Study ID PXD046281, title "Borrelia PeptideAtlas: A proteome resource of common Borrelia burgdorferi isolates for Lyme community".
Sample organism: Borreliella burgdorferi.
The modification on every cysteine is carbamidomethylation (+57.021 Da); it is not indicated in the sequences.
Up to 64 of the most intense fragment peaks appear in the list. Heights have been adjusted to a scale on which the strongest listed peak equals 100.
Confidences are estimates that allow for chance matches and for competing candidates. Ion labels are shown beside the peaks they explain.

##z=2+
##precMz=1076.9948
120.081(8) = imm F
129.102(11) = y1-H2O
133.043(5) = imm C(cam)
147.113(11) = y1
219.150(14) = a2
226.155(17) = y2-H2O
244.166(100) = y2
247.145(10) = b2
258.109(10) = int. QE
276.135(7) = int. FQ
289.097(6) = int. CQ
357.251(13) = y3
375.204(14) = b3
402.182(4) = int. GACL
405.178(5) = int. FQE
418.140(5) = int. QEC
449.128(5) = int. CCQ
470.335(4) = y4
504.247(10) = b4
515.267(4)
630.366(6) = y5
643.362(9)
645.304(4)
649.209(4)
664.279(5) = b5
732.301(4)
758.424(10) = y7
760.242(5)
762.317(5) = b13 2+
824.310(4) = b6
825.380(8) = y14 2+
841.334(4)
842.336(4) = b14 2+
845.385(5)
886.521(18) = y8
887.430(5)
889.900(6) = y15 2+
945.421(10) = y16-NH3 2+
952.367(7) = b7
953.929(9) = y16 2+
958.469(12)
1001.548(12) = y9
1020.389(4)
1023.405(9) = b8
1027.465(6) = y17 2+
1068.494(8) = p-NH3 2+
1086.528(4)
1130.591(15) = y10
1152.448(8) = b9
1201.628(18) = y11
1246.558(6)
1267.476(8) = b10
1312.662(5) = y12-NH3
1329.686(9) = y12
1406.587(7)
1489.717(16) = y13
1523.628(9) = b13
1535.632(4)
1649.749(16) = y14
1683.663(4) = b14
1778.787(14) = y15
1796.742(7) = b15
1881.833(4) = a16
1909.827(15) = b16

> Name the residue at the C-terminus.
K (lysine).

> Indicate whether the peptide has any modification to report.
The answer is no.

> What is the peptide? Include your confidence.
* VFQECCQAEDKGACLLPK: 0.99

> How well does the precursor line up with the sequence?
From the calculated m/z, 1076.9948, an error of 0.0 ppm follows.

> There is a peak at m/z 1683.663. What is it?
The peak at m/z 1683.663 comes from b14, that is, the first 14 residues (VFQECCQAEDKGAC), charge 1+.

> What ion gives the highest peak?
The ion y2 accounts for m/z 244.166: the last 2 residues (PK), charge 1+.